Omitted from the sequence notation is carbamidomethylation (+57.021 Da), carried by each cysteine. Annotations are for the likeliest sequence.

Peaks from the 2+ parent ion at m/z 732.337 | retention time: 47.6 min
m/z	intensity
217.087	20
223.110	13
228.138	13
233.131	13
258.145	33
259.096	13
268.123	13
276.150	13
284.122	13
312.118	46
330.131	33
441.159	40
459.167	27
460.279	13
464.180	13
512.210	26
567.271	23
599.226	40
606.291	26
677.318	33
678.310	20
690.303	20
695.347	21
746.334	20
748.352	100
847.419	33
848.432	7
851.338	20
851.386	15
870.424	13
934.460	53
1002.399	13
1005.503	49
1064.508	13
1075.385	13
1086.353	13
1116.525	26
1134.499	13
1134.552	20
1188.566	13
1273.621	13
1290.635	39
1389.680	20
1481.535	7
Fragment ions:
- y2 +EK, 276.150
- y5 +GCL, 606.291
- y6 +A, 677.318
- y7 +A, 748.352
- y8 +V, 847.419
- y9 +S, 934.460
- y10 +A, 1005.503
- y11 +E, 1134.552
- b3 +[+42.0106]-ADT, 330.131
- b4 +E, 459.167
- y2-H2O, 258.145
- y11-H2O, 1116.525
- b3-H2O, 312.118
- b4-H2O, 441.159
- b6-H2O, 599.226
Match: [+42.0106]-ADTEASVAAGCLEK (prob. 99%)
Intensity explained: 55%
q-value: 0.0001
Protein: Proteolipid protein 2 (plp2, A0A060WQ36)
Species: Oncorhynchus mykiss

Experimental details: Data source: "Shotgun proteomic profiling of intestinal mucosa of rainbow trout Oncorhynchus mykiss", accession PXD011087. In terms of species, the sample is from Oncorhynchus mykiss. Sample details: material: posterior intestinal mucosa; treatment: Yersinia ruckeri biotype 1 (CSF007-82) bath exposure; time: 3 days post exposure; extract: FASP tryptic digest. Protein digestion was performed with trypsin. Acquisition was done on TripleTOF 5600.